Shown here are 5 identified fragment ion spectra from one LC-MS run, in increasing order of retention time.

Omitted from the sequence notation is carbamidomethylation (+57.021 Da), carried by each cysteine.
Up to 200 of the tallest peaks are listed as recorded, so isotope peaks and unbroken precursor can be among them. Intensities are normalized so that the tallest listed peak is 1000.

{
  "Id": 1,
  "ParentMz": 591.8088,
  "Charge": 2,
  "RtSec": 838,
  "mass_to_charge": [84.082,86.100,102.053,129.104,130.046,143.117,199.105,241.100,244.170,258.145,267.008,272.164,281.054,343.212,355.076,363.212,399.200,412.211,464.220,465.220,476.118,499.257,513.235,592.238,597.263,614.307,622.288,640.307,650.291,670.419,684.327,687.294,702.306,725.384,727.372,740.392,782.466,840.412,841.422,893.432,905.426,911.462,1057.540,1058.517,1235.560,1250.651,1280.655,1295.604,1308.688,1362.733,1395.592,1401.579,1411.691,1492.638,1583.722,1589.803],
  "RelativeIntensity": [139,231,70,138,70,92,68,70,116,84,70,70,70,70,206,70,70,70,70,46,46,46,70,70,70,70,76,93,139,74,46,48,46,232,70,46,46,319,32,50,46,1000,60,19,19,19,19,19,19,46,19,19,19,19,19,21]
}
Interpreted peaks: y2 +PK at 244.170 | y7 at 725.384 | y8 +D at 840.412 | y9 +A at 911.462 | b3 +TGI at 272.164 | y1-H2O at 129.104 | y8-NH3²⁺ at 412.211 | y9-H2O at 893.432 | int(GSL) at 258.145 | imm. K-NH3 at 84.082 | imm. L/I at 86.100 | y8 13C at 841.422
Leading candidate: TGIADGSLSHPK
Assignment confidence: high, 90%
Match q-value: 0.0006; Measured neutral mass: 1181.603 Da

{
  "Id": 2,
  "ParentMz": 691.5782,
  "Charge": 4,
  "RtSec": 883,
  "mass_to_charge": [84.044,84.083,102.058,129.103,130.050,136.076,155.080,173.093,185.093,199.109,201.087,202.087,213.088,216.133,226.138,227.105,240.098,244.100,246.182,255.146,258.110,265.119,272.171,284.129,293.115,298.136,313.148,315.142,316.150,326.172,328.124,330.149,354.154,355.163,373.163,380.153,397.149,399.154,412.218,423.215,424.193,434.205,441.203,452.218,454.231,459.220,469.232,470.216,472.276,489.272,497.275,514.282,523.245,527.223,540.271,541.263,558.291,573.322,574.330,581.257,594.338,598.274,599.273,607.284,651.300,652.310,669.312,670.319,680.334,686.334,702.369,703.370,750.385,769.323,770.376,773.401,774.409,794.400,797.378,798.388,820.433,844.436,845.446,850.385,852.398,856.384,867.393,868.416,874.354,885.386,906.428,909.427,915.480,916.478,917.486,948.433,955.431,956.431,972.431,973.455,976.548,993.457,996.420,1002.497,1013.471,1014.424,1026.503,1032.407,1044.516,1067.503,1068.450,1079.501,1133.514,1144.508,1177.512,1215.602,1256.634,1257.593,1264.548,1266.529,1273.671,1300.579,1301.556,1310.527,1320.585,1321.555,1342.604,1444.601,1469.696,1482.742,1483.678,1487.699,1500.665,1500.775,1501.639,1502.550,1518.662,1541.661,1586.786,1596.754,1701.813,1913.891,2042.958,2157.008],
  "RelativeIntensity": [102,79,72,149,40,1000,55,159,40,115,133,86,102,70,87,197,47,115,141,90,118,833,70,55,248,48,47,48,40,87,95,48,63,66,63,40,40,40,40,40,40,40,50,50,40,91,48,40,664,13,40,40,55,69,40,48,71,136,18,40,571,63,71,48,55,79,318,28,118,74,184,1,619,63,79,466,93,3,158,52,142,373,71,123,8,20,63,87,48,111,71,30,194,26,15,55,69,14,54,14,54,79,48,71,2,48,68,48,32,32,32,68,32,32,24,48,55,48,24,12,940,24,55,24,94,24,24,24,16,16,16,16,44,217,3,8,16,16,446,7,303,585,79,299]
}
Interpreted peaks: y2 +PR at 272.171 | y4 +PQ at 497.275 | y5 +P at 594.338 | y7 +PE at 820.433 | y8 +R at 976.548 | y11 +PAE at 1273.671 | y13²⁺ +PE at 750.385 | y14 +S at 1586.786 | y15 +D at 1701.813 | y17 +PD at 1913.891 | y18 +E at 2042.958 | y19 +N at 2157.008 | b2 +YE at 293.115 | b7 at 850.385 | b10 +PDD at 1177.512 | b11 +S at 1264.548 | b17²⁺ at 972.431 | y2-NH3 at 255.146 | y11-NH3 at 1256.634 | y13-NH3 at 1482.742 | y17-H2O²⁺ at 948.433 | y18-NH3²⁺ at 1013.471 | b16-H2O²⁺ at 885.386 | a2 at 265.119 | int(AE-CO) at 173.093 | int(SP) at 185.093 | int(AE) at 201.087 | int(PD) at 213.088 | int(SK) at 216.133 | int(EVS) at 316.150 | int(EPPQ) at 452.218 | int(SKNE) at 459.220 | int(PEPAER) at 680.334 | imm. E-H2O at 84.044 | imm. Y at 136.076
Leading candidate: YEVSKNEPDDSPEPAERPEPPQPR
Assignment confidence: very high, 99%
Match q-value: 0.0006; Measured neutral mass: 2762.284 Da

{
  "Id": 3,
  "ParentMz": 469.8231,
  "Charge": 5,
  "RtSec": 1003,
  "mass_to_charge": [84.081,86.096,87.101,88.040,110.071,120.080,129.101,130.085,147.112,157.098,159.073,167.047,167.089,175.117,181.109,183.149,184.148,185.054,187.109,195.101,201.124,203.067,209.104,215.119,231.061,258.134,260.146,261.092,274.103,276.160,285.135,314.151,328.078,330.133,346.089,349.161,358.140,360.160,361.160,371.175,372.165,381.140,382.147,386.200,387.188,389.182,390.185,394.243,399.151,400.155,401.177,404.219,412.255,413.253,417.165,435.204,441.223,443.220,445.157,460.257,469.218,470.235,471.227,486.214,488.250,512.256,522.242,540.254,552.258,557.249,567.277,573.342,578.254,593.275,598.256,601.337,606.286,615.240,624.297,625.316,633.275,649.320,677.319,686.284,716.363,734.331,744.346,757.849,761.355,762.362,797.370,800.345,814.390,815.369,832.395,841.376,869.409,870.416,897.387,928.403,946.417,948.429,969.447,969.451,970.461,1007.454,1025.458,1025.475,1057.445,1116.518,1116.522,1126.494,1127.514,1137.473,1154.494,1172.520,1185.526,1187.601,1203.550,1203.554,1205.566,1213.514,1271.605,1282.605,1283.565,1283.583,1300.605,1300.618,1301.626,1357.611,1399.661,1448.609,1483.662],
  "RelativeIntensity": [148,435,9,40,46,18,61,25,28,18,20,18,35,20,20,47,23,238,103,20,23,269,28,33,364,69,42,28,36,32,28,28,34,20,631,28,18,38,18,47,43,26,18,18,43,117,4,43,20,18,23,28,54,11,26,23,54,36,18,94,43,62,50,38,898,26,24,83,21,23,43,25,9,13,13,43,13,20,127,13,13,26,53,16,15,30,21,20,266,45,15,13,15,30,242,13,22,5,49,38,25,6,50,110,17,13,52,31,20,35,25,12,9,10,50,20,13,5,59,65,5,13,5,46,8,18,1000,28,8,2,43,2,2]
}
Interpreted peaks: y1 +K at 147.112 | y2 +E at 276.160 | y3 +Q at 404.219 | y4 +Y at 567.277 | y5 +G at 624.297 | y6 +H at 761.355 | y7 +A at 832.395 | y8 +H at 969.451 | y9 +F at 1116.522 | y10 +S at 1203.554 | y11 +P at 1300.605 | y12 +V at 1399.661 | y13²⁺ +D at 757.849 | y14²⁺ +D at 815.369 | b2 +KM at 260.146 | b3 +E at 389.182 | b4 +V at 488.250 | b5 +I at 601.337 | b6 +D at 716.363 | b8 +DD at 946.417 | y1-H2O at 129.101 | y1-NH3 at 130.085 | y3-H2O at 386.200 | y3-NH3 at 387.188 | y5-H2O at 606.286 | y7-H2O at 814.390 | y10-H2O at 1185.526 | y10-H2O²⁺ at 593.275 | y11-H2O at 1282.605 | y11-NH3 at 1283.583 | b3-H2O at 371.175 | b8-H2O at 928.403 | a4 at 460.257 | a5 at 573.342 | int(HA-CO) at 181.109 | int(DD-CO) at 203.067 | int(HA) at 209.104 | int(DD) at 231.061 | int(FH) at 285.135 | int(DDD) at 346.089 | int(MEV) at 360.160 | int(SFH) at 372.165 | int(DDDV) at 445.157 | int(PSFH) at 469.218 | int(PSFHA) at 540.254 | int(PSFHAH) at 677.319 | imm. K-NH3 at 84.081 | imm. L/I at 86.096 | imm. D at 88.040 | imm. H at 110.071 | imm. F at 120.080 | imm. L/I 13C at 87.101 | int(MEV) 13C at 361.160 | b3 13C at 390.185 | y6 13C at 762.362 | y8 13C at 970.461
Leading candidate: KMEVIDDDVPSFHAHGYQEK
Assignment confidence: very high, 99%
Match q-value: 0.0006; Measured neutral mass: 2344.079 Da

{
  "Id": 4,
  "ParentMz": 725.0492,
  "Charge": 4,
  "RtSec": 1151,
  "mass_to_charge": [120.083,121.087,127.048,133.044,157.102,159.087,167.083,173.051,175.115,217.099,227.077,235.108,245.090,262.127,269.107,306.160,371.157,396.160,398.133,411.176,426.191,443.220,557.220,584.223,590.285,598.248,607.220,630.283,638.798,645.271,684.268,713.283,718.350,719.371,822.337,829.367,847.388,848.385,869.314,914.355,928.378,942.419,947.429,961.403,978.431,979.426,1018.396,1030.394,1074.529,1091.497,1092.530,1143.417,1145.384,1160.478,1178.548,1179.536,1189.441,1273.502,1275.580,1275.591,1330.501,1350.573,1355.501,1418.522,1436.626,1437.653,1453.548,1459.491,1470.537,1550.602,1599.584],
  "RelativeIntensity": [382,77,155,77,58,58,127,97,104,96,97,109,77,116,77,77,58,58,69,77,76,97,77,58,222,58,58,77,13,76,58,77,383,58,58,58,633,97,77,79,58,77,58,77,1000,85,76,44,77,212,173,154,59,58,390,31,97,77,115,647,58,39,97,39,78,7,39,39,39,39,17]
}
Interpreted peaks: y2 +MR at 306.160 | y3 +H at 443.220 | y4 +F at 590.285 | y5 +Q at 718.350 | y6 +E at 847.388 | y7 +M at 978.431 | y9 +SI at 1178.548 | y10 +P at 1275.591 | y21⁴⁺ at 645.271 | y3-NH3 at 426.191 | y6-H2O at 829.367 | y7-NH3 at 961.403 | b12-NH3 at 1330.501 | int(MH) at 269.107 | imm. F at 120.083 | imm. C(cam) at 133.044 | imm. F 13C at 121.087 | y6 13C at 848.385 | y7 13C at 979.426
Leading candidate: GDFNGQMHETTEDCPSIMEQFHMR
Assignment confidence: high, 90%
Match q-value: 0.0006; Measured neutral mass: 2896.168 Da

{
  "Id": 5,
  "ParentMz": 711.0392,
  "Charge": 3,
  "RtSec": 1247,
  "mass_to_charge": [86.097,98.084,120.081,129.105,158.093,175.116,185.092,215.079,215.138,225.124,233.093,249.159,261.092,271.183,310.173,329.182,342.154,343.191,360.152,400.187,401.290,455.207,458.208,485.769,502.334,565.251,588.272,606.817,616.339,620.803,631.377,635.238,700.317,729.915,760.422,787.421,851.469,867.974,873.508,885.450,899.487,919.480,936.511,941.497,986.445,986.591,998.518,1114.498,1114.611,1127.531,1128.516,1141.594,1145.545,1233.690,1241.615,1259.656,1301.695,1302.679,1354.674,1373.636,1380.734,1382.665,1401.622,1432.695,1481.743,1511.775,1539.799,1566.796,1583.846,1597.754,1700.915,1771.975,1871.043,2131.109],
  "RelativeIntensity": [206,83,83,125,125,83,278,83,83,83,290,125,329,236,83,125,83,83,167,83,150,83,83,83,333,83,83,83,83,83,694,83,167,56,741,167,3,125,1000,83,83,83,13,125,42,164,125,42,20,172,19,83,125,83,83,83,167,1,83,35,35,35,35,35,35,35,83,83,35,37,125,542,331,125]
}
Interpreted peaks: y1 +R at 175.116 | y3 +LL at 401.290 | y4 +T at 502.334 | y5 +E at 631.377 | y6 +E at 760.422 | y7 +L at 873.508 | y8 +I at 986.591 | y11 +ADE at 1301.695 | y14 +KDR at 1700.915 | y15 +A at 1771.975 | y16 +V at 1871.043 | b2 +EM at 261.092 | b3 +V at 360.152 | b10 at 1145.545 | y1-NH3 at 158.093 | y10-H2O²⁺ at 606.817 | b3-H2O at 342.154 | b10-H2O at 1127.531 | b10-NH3 at 1128.516 | b11-H2O²⁺ at 620.803 | b12-NH3 at 1354.674 | a2 at 233.093 | parent at 2131.109 | int(TL) at 215.138 | imm. L/I at 86.097
Leading candidate: EMVAKDRADEILEETLLR
Assignment confidence: very high, 99%
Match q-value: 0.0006; Measured neutral mass: 2130.096 Da

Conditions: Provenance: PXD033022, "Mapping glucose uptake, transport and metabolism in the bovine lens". The sample was sourced from Bos taurus. The study maps glucose uptake, transport and metabolism across regions of ex vivo cultured bovine lenses, using MALDI imaging of stable isotope-labelled glucose metabolites over incubation times. A gel-based proteomics arm detects glucose transporters (GLUTs) in micro-dissected epithelium and fibre cell regions of fresh lenses. Protease used: trypsin. What were the spectra measured on? TripleTOF 5600.